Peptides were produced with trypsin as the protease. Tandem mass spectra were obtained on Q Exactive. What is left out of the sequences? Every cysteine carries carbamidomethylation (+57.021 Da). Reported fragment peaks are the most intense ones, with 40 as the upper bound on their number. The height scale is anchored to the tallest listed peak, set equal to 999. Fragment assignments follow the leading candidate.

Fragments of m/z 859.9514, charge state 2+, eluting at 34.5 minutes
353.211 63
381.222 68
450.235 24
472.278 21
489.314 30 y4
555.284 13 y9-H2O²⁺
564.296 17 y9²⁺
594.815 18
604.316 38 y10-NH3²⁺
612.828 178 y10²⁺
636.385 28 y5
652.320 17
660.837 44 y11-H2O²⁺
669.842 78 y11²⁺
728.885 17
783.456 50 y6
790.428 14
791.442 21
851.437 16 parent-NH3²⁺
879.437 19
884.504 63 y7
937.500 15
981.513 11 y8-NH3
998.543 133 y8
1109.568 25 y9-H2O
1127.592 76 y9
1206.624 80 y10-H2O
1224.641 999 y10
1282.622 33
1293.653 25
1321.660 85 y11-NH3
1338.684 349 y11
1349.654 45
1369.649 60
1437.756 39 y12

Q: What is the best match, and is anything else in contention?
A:
1. (-17.03)-QAVVNPENTFFSVKR - 99%

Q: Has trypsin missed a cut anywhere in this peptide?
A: The sequence shows 1: after K14.

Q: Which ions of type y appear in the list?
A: y4, y5, y6, y7, y8, y9, y10, y11 and y12.